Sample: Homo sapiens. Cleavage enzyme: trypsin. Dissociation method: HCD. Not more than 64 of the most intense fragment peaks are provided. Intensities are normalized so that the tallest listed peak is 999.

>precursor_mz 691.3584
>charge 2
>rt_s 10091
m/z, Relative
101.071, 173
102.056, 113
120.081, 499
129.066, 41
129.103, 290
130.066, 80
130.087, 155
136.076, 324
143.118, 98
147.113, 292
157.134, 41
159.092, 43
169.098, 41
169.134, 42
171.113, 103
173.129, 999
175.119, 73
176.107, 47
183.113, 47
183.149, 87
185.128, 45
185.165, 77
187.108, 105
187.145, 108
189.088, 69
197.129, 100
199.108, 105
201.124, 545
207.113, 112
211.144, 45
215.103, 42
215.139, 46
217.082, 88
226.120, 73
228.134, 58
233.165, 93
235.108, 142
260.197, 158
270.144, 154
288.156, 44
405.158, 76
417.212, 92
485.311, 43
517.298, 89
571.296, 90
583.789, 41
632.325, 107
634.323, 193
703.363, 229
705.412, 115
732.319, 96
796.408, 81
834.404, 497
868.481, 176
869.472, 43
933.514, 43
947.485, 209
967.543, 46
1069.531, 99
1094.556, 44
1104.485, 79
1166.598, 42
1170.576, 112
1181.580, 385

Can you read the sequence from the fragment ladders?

Precursor: m/z 691.3584; charge: 2+; neutral mass: 1380.702 Da.

y ions: C-terminus first, starting mass water plus a proton (19.018):
y1 147.113: +128.095 = K
y2 260.197: +113.084 = L/I
y4 517.298: +257.101 = maybe A + W, or C(+57.02) + P, or E + Q; order not shown
y5 632.325: +115.027 = D
y6 703.363: +71.038 = A
y7 834.404: +131.041 = M
y8 947.485: +113.081 = L/I
y9 1094.556: +147.071 = F
y10 1181.580: +87.024 = S
MH+ - last y ion: 200.13 = maybe L/I + S, or T + V; order not shown

b series from the N-terminal end, starting value H+ (1.007):
b2 201.124: +200.117 = maybe L/I + S, or T + V; order not shown
b3 288.156: +87.032 = S

Sequence with mass gaps: {200.117}SFLMAD{257.101}LK. L = Leu or Ile.

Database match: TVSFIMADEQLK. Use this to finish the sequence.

200.117 Da is TV, whose residues add up to 200.116.
257.101 Da is EQ, whose residues add up to 257.101.
Whole peptide: calculated 1380.696 Da, measured 1380.702.

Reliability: very strong, 99%
Fragment ions:
101.071 → Q immonium
102.056 → E immonium
120.081 → F immonium
129.103 → y1-H2O
130.087 → y1-NH3
147.113 → y1
169.098 → VS-H2O internal
173.129 → a2
183.113 → b2-H2O
187.108 → VS internal
201.124 → b2
207.113 → SF-CO internal
235.108 → SF internal
260.197 → y2
270.144 → b3-H2O
288.156 → b3
417.212 → b4-H2O
517.298 → y4
632.325 → y5
703.363 → y6
834.404 → y7
947.485 → y8
1094.556 → y9
1181.580 → y10